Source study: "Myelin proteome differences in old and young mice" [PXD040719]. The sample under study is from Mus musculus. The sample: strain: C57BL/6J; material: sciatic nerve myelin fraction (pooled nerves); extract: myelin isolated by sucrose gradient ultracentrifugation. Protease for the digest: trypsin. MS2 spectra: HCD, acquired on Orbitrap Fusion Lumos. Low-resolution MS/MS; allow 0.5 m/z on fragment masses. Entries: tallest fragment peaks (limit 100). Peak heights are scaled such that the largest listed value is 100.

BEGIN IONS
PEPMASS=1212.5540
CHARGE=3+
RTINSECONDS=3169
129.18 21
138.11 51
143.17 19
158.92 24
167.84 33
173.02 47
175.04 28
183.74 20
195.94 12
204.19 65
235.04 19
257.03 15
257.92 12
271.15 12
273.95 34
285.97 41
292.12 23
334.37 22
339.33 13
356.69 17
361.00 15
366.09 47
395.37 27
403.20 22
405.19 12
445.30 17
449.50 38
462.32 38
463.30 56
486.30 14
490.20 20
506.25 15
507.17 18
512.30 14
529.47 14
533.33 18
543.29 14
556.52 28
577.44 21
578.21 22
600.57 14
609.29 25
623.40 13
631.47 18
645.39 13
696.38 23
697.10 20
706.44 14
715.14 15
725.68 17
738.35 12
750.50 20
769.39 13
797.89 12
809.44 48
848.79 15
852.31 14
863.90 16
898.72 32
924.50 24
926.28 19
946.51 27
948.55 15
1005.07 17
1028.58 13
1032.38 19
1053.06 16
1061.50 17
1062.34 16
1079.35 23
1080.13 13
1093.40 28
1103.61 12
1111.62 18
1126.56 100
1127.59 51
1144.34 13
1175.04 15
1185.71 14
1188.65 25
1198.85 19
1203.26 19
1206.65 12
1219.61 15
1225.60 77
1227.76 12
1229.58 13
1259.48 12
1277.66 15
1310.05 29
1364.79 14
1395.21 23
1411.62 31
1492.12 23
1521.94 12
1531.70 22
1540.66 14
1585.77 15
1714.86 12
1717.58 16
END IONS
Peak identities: 175.04 = y(1); 462.32 = y(3); 609.29 = y(4); 696.38 = y(5); 809.44 = y(6); 405.19 = y(6)^2; 924.50 = y(7); 1126.56 = y(9); 1225.60 = y(10); 1411.62 = y(11); 706.44 = y(11)^2; 1540.66 = y(12); 1714.86 = y(14); 173.02 = b(1); 506.25 = b(4); 948.55 = b(9); 1005.07 = b(18)^2; 1127.59 = y(9) 13C
ID: (+43.01)-EIYGAVGSQVTLHCSFWSSEWVSDDISFTWR
Match probability: 90%
Precursor error: -1.7 ppm | Bond coverage: 15 of 30 | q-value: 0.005 | Protein match: Myelin protein P0 (Mpz, P27573) | Organism: Mus musculus | Order not fixed by the main ion series: I2-G4, A5-Q9, V10-W17, S23-D24, T29-W30